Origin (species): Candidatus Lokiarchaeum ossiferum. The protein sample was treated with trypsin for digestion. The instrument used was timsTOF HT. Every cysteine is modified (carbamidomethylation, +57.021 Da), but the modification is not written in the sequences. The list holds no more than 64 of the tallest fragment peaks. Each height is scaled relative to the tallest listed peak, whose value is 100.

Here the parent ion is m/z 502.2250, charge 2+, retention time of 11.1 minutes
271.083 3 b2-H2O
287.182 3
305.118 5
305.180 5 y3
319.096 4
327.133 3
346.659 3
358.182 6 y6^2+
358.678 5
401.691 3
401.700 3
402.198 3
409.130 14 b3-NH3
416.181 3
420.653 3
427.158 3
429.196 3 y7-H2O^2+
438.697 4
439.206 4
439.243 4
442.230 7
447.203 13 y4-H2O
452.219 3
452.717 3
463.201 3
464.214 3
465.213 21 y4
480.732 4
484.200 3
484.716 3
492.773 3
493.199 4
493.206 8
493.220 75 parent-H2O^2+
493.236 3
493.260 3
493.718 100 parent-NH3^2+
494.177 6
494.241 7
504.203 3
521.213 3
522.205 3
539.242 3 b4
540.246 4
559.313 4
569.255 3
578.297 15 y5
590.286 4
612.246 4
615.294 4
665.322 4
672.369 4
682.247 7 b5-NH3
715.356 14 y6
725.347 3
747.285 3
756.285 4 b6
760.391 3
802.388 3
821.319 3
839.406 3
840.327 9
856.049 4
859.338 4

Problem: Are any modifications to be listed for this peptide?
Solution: Negative.

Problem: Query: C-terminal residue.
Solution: K, that is, lysine.

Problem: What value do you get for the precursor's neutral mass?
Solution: Applying (m/z − 1.00728) × 2 yields 1002.435 Da.

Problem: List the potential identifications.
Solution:
#1 QCHICGTK [99%]